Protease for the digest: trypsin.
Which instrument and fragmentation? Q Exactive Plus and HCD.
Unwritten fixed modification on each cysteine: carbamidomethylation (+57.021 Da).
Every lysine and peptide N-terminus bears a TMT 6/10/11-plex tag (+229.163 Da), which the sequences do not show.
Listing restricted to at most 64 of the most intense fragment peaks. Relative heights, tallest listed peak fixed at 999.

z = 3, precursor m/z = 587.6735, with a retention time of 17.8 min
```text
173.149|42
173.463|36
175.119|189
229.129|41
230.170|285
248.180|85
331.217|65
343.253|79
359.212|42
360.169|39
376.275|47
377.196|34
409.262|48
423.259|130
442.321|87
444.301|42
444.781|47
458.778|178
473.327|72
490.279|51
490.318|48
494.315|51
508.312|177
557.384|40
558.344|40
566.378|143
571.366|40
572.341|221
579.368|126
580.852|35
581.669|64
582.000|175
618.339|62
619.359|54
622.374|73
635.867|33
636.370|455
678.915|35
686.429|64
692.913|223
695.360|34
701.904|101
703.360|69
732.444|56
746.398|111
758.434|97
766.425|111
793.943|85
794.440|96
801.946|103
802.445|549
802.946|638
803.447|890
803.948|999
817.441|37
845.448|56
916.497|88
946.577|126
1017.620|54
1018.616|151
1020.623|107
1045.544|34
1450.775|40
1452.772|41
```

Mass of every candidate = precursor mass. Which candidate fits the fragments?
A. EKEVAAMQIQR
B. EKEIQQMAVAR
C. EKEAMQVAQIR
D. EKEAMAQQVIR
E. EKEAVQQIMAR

E fits best.

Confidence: confident
Ions assigned: 636.370 -> b7(2+); 230.170 -> tag ion; 692.913 -> b8(2+); 572.341 -> b6(2+); 175.119 -> y1; 458.778 -> b4(2+); 508.312 -> b5(2+); 582.000 -> prec-NH3(3+); 423.259 -> b3(2+); 746.398 -> y6; 701.904 -> y10(2+); 758.434 -> b9(2+); 794.440 -> b10(2+)+i; 916.497 -> y8; 793.943 -> b10(2+); 331.217 -> a1; 581.669 -> prec-H2O(3+); 618.339 -> y5; 490.279 -> y4; 359.212 -> b1; 229.129 -> y2-NH3; 558.344 -> internal KEA; 360.169 -> y3-NH3; 377.196 -> y3; 1045.544 -> y9